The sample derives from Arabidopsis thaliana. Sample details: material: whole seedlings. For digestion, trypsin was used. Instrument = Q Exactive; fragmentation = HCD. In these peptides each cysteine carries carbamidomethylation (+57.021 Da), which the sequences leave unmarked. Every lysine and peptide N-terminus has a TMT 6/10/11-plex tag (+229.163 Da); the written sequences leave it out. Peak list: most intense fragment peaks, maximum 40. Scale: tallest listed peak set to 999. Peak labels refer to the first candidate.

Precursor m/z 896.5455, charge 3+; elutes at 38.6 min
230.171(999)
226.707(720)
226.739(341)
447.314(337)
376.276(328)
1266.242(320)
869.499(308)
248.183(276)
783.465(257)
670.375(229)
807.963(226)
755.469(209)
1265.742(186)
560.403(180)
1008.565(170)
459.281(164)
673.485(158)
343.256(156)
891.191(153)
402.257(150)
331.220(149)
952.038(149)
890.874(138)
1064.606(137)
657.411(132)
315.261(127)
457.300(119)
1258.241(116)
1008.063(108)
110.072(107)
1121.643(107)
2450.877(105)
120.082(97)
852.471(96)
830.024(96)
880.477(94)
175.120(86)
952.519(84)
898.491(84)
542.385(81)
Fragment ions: 376.276 (y1 +K); 447.314 (y2 +A); 560.403 (y3 +I); 673.485 (y4 +L); 830.024 (y11²⁺); 343.256 (b1 +L); 457.300 (b2 +N); 657.411 (b4 +LS); 807.963 (b10²⁺); 1008.063 (b14²⁺); 1064.606 (b15²⁺ +L); 315.261 (a1); 542.385 (a3); 230.171 (whole tag); 1008.565 (b14²⁺+i)
Match: LNLSENELKDEGTILIAK, very strong, 99%
Modifications: only the fixed ones
Molecular formula: C111[13C]12H210N25[15N]3O37
Theoretical neutral mass: 2686.5725 Da
Residues whose order the peaks leave open: L3-S4, E5-E7, L8-D10, E11-I14